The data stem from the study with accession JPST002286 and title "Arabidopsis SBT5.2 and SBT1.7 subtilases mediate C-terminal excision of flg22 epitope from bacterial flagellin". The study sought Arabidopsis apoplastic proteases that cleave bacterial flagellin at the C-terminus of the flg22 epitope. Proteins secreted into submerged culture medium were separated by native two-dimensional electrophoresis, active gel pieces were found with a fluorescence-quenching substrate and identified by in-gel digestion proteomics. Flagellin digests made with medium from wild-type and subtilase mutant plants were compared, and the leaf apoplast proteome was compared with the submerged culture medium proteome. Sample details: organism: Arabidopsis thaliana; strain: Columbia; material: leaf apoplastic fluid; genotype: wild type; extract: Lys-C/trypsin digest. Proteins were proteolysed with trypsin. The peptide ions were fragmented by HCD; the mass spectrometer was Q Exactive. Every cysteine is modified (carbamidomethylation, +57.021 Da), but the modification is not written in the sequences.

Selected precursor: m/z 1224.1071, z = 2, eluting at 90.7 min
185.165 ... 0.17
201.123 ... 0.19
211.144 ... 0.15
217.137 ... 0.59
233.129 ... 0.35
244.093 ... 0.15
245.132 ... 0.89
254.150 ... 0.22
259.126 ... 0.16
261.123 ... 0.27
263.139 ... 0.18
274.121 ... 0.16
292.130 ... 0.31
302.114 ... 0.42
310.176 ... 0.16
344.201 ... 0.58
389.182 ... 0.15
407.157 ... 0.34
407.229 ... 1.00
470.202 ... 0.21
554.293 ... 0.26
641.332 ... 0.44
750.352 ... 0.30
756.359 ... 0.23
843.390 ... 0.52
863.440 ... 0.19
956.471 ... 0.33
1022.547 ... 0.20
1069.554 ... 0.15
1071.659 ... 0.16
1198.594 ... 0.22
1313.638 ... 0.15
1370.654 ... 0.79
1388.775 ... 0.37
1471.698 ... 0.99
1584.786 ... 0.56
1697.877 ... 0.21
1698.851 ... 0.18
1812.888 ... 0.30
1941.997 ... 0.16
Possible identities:
  MLVYQDLLTGDELLSDSFPYK 99%
Calculated monoisotopic mass: 2446.1978 Da
Error: +0.8 ppm
Intensity explained: 80%
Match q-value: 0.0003
Residues whose order the peaks leave open: M1-L2, Y4-Q5, Y20-K21
Labelled peaks:
201.123	int(LS)
217.137	a2
233.129	int(PY-CO)
244.093	int(QD)
245.132	b2
261.123	int(PY)
263.139	int(VY)
292.130	int(YQ)
310.176	y2
344.201	b3
407.157	int(YQD)
407.229	y3
554.293	y4
641.332	y5
750.352	b6
756.359	y6
843.390	y7
863.440	b7
956.471	y8
1069.554	y9
1198.594	y10
1313.638	y11
1370.654	y12
1471.698	y13
1584.786	y14
1697.877	y15
1812.888	y16